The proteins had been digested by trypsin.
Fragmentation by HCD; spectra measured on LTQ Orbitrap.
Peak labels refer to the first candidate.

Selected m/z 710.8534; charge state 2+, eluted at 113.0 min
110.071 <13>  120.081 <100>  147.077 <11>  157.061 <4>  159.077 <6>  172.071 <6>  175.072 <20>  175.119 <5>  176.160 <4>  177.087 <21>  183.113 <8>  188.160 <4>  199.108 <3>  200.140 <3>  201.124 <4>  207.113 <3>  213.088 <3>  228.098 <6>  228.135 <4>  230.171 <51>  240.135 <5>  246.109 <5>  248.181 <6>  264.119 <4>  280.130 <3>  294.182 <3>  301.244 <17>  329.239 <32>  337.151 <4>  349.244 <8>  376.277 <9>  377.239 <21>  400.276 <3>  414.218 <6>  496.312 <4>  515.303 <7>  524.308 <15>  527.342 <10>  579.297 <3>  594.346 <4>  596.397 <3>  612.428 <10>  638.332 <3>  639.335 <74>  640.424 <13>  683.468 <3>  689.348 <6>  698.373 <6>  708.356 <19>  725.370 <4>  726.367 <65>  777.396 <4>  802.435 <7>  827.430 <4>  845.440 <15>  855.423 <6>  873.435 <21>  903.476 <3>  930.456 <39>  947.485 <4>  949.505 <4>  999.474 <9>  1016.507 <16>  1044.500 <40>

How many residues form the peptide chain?
Length: 11 residues.

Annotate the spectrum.
- 177.09: y2
- 264.12: y3
- 377.24: b1
- 524.31: b2
- 639.34: b3
- 726.37: b4
- 873.44: b5
- 930.46: b6
- 1044.50: b7
- 159.08: y2-H2O
- 246.11: y3-H2O
- 708.36: b4-H2O
- 855.42: b5-H2O
- 349.24: a1
- 496.31: a2
- 698.37: a4
- 845.44: a5
- 1016.51: a7
- 147.08: int. SS-CO
- 157.06: int. SS-H2O
- 172.07: int. GN
- 175.07: int. SS
- 183.11: int. LS-H2O
- 200.14: int. NL-CO
- 201.12: int. LS
- 228.14: int. NL
- 120.08: imm. F
- 230.17: whole tag

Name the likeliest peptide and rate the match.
{"(tmt)-FFDSFGNLSSA": 0.99}

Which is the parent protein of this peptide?
Hemoglobin subunit gamma-2 (HBG2, P69892), residues 42 to 52 (shared; other genes: 1).

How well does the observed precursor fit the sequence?
The deviation from the calculated m/z of 710.8509 is +3.5 ppm.

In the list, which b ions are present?
b1, b2, b3, b4, b5, b6 and b7.

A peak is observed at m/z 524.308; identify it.
The annotation at m/z 524.308 is b2, which stands for the first 2 residues (FF), charge 1+.